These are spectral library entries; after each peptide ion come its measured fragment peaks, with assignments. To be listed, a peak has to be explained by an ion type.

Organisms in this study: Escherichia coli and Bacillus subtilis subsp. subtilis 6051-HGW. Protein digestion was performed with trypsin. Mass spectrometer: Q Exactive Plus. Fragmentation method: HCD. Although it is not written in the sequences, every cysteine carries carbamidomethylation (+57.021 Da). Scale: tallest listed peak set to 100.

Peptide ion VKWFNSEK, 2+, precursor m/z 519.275
72.08	9	V immonium
84.05	1	E-18 immonium
84.08	16	K-17 immonium
120.08	1	F immonium
129.10	100	y1-18
130.09	2	y1-17
147.11	2	y1
159.09	2	W immonium
211.14	1	b2-17
228.17	10	b2
363.19	2	y3
414.25	5	b3
461.23	2	y7-17^2
469.74	13	y7^2
477.23	7	y4
624.30	14	y5
810.38	34	y6
Certainty: near certain, 99%

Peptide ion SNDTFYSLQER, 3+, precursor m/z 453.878
74.06	5	T immonium
84.04	9	E-18 immonium
86.10	100	L/I immonium
87.06	9	N immonium
101.07	4	Q immonium
102.06	5	E immonium
120.08	30	F immonium
136.08	73	Y immonium
158.09	7	y1-17
173.13	12	SL-28 internal
175.12	20	y1
185.06	2	b2-17
201.12	2	SL internal
202.08	5	b2
217.08	6	DT internal
221.13	3	TF-28 internal
230.08	6	ND internal
249.12	2	TF internal
251.10	1	YS internal
258.11	1	QE internal
304.16	9	y2
317.11	6	b3
400.15	5	b4-18
401.13	2	b4-17
415.20	5	y3-17
418.15	5	b4
432.22	33	y3
545.31	17	y4
547.21	2	b5-18
565.23	5	b5
632.33	19	y5
Certainty: near certain, 99%